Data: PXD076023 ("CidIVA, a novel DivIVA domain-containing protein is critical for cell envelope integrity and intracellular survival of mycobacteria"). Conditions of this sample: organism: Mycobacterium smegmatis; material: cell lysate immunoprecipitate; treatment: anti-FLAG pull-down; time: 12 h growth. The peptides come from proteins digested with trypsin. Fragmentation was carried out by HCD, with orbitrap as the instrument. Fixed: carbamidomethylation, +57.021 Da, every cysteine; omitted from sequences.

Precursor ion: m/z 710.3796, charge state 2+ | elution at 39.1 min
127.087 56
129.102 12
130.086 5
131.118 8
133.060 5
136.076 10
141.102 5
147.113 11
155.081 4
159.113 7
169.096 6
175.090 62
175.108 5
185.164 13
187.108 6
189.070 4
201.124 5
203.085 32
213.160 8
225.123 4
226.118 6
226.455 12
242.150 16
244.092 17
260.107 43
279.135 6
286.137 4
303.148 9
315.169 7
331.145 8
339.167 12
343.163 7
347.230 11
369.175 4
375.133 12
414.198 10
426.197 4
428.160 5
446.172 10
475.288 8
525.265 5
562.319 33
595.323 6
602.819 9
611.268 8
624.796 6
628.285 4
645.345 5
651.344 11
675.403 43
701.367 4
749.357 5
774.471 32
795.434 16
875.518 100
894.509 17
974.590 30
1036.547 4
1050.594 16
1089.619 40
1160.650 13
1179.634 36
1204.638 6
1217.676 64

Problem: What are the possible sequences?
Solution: AMGADVTVLSQSLK (prob. 99%)

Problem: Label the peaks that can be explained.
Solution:
  129.102 y1-H2O
  130.086 y1-NH3
  147.113 y1
  175.090 a2
  185.164 internal VL-CO
  189.070 internal MG
  201.124 internal VT
  203.085 b2
  213.160 internal VL
  244.092 internal GAD
  260.107 b3
  303.148 a4
  331.145 b4
  343.163 internal GADV
  347.230 y3
  375.133 internal MGAD
  428.160 b5-H2O
  446.172 b5
  475.288 y4
  562.319 y5
  628.285 b7-H2O
  675.403 y6
  701.367 prec-H2O++
  774.471 y7
  875.518 y8
  974.590 y9
  1089.619 y10
  1160.650 y11
  1217.676 y12

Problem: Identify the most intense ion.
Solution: For m/z 875.518, the assignment is y8: the last 8 residues (TVLSQSLK), charge 1+.